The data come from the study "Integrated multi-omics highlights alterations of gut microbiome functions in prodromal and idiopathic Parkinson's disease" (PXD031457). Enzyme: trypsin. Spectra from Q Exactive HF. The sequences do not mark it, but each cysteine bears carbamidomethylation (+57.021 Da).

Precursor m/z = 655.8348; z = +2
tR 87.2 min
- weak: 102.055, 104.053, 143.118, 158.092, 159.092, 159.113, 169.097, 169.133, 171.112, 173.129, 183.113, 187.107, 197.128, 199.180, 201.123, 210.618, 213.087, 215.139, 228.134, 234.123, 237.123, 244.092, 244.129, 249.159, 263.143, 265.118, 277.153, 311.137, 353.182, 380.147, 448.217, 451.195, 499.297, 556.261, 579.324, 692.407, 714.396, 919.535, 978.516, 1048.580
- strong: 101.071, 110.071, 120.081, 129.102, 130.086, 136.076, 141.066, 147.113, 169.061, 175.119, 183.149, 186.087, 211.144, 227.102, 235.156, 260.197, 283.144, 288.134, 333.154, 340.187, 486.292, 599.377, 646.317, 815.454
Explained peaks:
y1 +K: 147.113
y2 +L: 260.197
y4 +PE: 486.292
y5 +I: 599.377
y6 +D: 714.396
y7 +T: 815.454
y8 +Y: 978.516
b2 +AN: 186.087
b3 +F: 333.154
y1-H2O: 129.102
y1-NH3: 130.086
b2-NH3: 169.061
a2: 158.092
IP-CO internal: 183.149
IP internal: 211.144
PE internal: 227.102
YT-CO internal: 237.123
YT internal: 265.118
FY-CO internal: 283.144
FY internal: 311.137
IPE internal: 340.187
YTD internal: 380.147
imm(E): 102.055
imm(F): 120.081
imm(Y): 136.076
Suggested sequence: ANFYTDIPELK
How sure: high, 99%
Calculated monoisotopic mass: 1309.6554 Da; Error: -0.3 ppm; Bonds covered: 8 of 10; Precursor neutral mass: 1309.655 Da